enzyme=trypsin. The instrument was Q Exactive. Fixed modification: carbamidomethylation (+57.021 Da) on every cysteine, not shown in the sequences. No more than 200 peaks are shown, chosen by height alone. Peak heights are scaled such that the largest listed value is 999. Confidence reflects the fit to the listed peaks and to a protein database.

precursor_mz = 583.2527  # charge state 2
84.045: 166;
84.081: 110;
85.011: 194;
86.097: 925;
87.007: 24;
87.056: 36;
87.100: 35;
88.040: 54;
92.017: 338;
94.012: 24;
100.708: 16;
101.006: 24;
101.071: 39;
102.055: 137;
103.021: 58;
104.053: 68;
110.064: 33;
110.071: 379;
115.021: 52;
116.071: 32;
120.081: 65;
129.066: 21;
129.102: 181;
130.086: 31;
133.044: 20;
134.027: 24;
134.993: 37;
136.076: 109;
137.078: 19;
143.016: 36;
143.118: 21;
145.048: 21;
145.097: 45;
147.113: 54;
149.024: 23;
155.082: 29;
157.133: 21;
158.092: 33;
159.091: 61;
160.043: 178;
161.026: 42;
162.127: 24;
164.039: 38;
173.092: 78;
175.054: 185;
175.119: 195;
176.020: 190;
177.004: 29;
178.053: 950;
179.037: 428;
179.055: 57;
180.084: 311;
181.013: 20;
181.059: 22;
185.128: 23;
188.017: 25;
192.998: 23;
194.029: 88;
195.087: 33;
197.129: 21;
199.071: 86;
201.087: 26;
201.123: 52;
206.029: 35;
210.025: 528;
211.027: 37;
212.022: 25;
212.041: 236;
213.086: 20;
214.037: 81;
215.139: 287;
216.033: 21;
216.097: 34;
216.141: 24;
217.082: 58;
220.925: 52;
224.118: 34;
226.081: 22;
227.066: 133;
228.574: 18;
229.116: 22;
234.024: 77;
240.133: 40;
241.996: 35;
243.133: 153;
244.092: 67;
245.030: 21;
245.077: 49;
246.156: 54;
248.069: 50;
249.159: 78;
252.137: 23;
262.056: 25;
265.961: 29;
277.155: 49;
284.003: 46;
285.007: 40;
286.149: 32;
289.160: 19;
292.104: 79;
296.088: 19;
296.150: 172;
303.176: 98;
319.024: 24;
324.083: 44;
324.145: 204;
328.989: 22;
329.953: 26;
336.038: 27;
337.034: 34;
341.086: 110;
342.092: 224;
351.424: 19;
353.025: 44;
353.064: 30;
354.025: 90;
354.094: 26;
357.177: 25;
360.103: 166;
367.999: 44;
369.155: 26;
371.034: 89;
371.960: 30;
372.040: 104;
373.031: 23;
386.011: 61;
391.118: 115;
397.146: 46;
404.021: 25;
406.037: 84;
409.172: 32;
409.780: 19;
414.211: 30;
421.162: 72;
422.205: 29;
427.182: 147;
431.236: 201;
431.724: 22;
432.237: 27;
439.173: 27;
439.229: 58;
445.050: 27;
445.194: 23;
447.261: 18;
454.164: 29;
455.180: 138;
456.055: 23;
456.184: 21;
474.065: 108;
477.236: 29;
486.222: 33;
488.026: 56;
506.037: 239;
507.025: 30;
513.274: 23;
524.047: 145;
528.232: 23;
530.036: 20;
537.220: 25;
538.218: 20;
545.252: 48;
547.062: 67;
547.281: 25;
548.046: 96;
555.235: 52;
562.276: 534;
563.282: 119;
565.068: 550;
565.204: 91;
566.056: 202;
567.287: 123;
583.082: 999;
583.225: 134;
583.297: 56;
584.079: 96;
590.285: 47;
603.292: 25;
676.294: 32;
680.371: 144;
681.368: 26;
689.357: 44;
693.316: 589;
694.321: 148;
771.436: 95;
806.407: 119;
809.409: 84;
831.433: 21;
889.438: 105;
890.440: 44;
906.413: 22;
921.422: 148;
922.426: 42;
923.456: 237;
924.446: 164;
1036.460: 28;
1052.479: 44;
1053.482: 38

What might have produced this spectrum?
EDDLMMQQR - confident

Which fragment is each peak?
86.10 (imm. L/I), 693.32 (y5), 562.28 (y4), 342.09 (b3-H2O), 431.24 (y3), 175.12 (y1), 84.05 (imm. E-H2O), 360.10 (b3), 921.42 (y7), 694.32 (y5 isotope), 455.18 (b4-H2O), 102.06 (a1), 227.07 (b2-H2O), 563.28 (y4 isotope), 806.41 (y6), 303.18 (y2), 104.05 (imm. M), 217.08 (a2), 88.04 (imm. D), 245.08 (b2), 545.25 (y4-NH3), 922.43 (y7 isotope), 101.07 (imm. Q), 87.10 (imm. L/I isotope), 158.09 (y1-NH3), 676.29 (y5-NH3), 286.15 (y2-NH3), 414.21 (y3-NH3), 1036.46 (y8), 432.24 (y3 isotope), 456.18 (b4-H2O isotope)
Looks chimeric with: YLAEVATGDAR, 2+, precursor 583.30. Ions: 246.16 (y2), 277.16 (b2), 477.24 (b4), 590.29 (y6), 689.36 (y7), 889.44 (y9)